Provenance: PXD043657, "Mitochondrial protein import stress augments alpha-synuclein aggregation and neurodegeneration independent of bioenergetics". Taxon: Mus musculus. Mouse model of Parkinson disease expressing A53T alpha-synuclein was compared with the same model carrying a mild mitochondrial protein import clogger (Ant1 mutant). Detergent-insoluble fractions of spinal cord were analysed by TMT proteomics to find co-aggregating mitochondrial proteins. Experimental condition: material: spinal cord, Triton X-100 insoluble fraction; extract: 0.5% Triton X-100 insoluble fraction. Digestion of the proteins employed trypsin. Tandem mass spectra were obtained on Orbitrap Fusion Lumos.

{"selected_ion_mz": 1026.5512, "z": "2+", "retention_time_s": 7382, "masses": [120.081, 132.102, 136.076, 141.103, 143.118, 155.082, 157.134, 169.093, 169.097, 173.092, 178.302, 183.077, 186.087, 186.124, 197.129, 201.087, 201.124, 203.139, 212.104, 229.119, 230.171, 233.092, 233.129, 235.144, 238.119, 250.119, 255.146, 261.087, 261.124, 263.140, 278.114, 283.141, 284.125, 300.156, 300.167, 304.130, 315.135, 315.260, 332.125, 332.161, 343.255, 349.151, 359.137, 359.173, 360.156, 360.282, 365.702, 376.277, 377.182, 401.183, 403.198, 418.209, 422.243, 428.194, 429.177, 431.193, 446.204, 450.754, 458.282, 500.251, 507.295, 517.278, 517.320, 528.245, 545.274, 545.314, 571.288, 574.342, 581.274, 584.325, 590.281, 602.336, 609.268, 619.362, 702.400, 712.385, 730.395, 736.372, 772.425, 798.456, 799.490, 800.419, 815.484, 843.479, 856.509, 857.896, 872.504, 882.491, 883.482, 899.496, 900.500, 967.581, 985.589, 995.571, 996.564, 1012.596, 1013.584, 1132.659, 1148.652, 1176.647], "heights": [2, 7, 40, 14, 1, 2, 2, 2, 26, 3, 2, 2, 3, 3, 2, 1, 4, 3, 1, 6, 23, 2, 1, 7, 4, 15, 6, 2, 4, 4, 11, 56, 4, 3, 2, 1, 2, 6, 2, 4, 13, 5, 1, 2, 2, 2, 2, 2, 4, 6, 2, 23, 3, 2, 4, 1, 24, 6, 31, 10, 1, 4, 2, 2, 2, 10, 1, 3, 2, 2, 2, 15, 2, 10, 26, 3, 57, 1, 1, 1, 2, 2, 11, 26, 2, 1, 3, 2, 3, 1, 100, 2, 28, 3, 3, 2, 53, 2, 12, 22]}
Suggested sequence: [+229.1629]-LDSGQLGLYPANYVEAI - almost certain
Modified residues: a TMT 6/10/11-plex tag on the N-terminus; Molecular formula: C91[13C]4H147N20[15N]O29; Monoisotopic mass: 2051.0778 Da; Error: +4.9 ppm; Intensity explained: 83%; Bonds covered: 11 of 16; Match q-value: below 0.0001; Taxon: Mus musculus; Order not fixed by the main ion series: P10-E15
Identified fragments: y1 (132.102) | imm. Y (136.076) | internal-PA-CO (141.103) | internal-PA (169.097) | internal-EA-CO (173.092) | internal-EA-H2O (183.077) | internal-GQ (186.087) | internal-EA (201.087) | internal-VE-CO (201.124) | y2 (203.139) | internal-VE (229.119) | intact tag (230.171) | internal-YP-CO (233.129) | internal-YV-CO (235.144) | internal-NY-CO (250.119) | internal-YP (261.124) | internal-YV (263.140) | internal-NY (278.114) | internal-PAN (283.141) | internal-VEA (300.156) | a1 (315.260) | internal-YPA (332.161) | b1 (343.255) | internal-ANY (349.151) | internal-NYV (377.182) | internal-YPAN (446.204) | b2 (458.282) | a3 (517.320) | internal-PANYV (545.274) | b3 (545.314) | a4 (574.342) | b4-H2O (584.325) | b4 (602.336) | a5 (702.400) | b5-H2O (712.385) | b5 (730.395) | a6 (815.484) | b6 (843.479) | a7 (872.504) | b7-H2O (882.491) | b7-NH3 (883.482) | b7 (900.500) | a8 (985.589) | b8-H2O (995.571) | b8-NH3 (996.564) | b8 (1013.584) | a9 (1148.652) | b9 (1176.647)